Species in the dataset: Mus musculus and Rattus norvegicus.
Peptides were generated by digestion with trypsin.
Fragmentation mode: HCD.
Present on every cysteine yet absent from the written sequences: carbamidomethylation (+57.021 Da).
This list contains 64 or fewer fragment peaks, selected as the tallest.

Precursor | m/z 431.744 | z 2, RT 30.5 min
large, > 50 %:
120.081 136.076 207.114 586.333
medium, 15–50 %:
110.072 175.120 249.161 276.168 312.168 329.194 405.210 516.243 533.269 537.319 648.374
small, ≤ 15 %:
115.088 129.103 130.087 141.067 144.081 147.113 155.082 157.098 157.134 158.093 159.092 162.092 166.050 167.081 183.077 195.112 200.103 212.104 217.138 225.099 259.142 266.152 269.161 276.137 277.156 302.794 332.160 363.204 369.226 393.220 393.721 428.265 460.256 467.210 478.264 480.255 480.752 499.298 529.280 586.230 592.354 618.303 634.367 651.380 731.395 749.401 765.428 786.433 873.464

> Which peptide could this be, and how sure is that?
1) LYSAVPGR (near certain)

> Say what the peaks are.
175.120: y1, 329.194: y3, 428.265: y4, 499.298: y5, 586.333: y6, 749.401: y7, 277.156: b2, 158.093: y1-NH3, 312.168: y3-NH3, 731.395: y7-H2O, 259.142: b2-H2O, 249.161: a2, 136.076: imm. Y

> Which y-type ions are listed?
y1, y3, y4, y5, y6 and y7.

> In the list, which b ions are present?
b2.

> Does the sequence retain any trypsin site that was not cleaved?
No missed sites.

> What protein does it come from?
SH3 and multiple ankyrin repeat domains protein 1 (Shank1, D3YZU1, Mus musculus), residues 550 to 557; number of other genes with the same peptide: 5.